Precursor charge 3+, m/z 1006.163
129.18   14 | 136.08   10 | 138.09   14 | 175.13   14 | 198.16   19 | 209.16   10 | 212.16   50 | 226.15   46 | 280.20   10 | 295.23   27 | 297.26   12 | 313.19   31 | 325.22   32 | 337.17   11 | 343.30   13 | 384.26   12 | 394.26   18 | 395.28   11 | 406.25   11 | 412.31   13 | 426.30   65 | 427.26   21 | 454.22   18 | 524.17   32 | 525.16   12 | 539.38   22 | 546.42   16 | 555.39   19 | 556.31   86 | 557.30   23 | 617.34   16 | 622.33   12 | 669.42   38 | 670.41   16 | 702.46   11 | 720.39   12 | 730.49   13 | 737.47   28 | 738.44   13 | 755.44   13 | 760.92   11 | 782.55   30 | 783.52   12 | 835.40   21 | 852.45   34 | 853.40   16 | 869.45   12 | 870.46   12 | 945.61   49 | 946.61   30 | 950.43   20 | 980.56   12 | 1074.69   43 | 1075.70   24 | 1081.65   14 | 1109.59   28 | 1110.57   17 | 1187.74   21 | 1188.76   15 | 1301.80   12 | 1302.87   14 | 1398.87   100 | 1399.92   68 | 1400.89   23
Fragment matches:
y_1 +R: 175.13
y_5: 556.31
y_6 +L: 669.42
y_7 +L: 782.55
y_8 +Y: 945.61
y_9 +E: 1074.69
y_10 +I: 1187.74
y_11 +N: 1301.80
y_12 +P: 1398.87
b_3 +GER: 343.30
b_4 +T(ph): 524.17
b_6 +PV: 720.39
b_7 +D: 835.40
b_8 +D: 950.43
y_5-NH3: 539.38
b_3-H2O: 325.22
b_4-H3PO4: 426.30
b_6-H3PO4: 622.33
b_7-H3PO4: 737.47
b_8-H3PO4: 852.45
b_9-H3PO4: 980.56
b_10-H3PO4: 1109.59
b_10-H3PO4++: 555.39
imm. Y: 136.08
b_4-H3PO4 isotope: 427.26
b_4 isotope: 525.16
y_5 isotope: 557.30
y_6 isotope: 670.41
b_7-H3PO4 isotope: 738.44
y_7 isotope: 783.52
b_8-H3PO4 isotope: 853.40
y_8 isotope: 946.61
y_9 isotope: 1075.70
b_10-H3PO4 isotope: 1110.57
y_10 isotope: 1188.76
y_12 isotope: 1399.92
Shortlist:
- GERT(ph)PVDDKEPQSVPNIEYLLPNIGR: almost certain, 98%
Modifications: phosphorylation on T4; Elemental formula: C128H207N36O46P; Explained intensity: 68%; Bonds covered: 14 of 25; Protein: Rho GTPase-activating protein 23 (Arhgap23, Q69ZH9); Order taken from the database: G1-R3, P5-V6, K9-V14, P22-G25

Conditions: Sample origin: Mus musculus. Instrument = Orbitrap Fusion Lumos. MS2 resolution: low (0.5 m/z tolerance).